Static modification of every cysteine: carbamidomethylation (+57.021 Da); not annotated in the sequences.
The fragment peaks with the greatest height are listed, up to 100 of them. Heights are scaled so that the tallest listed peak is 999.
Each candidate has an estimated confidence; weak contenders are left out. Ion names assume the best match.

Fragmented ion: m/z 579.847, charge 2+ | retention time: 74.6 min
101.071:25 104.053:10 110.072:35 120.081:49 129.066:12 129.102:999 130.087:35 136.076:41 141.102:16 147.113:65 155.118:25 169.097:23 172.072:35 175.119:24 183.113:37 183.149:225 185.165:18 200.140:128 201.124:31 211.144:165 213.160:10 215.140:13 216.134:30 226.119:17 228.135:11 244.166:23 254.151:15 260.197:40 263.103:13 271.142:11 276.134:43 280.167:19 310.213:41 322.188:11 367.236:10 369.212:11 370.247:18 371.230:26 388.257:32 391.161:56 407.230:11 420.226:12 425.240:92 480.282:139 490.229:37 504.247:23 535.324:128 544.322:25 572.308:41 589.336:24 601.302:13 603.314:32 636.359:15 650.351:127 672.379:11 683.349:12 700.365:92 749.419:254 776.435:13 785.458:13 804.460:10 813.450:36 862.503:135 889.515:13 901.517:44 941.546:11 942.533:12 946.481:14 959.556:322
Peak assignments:
- 101.071: Imm-Q
- 120.081: Imm-F
- 129.102: y1-H2O
- 130.087: y1-NH3
- 147.113: y1
- 183.113: b2-NH3
- 200.140: b2
- 260.197: y2
- 280.167: b3-NH3
- 310.213: PLV internal
- 370.247: y3-H2O
- 371.230: y3-NH3
- 388.257: y3
- 391.161: DFQ internal
- 425.240: PLVD internal
- 480.282: y8 2+
- 490.229: VDFQ internal
- 504.247: DFQI internal
- 535.324: y4
- 572.308: PLVDF internal
- 650.351: y5
- 700.365: PLVDFQ internal
- 749.419: y6
- 862.503: y7
- 941.546: y8-H2O
- 942.533: y8-NH3
- 959.556: y8
Assignment: AKPLVDFQIK (secure)
Modified residues: none | Elemental formula: C55H91N13O14 | Intensity explained: 72% | Backbone bonds with an ion: 8 of 9 | Measured neutral mass: 1157.679 Da | Stretches of unproven order: A1-K2

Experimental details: This sample is of Dreissena rostriformis bugensis origin. Recorded for this sample: material: digestive gland. Protein cleavage by trypsin. Measured on Q Exactive HF-X.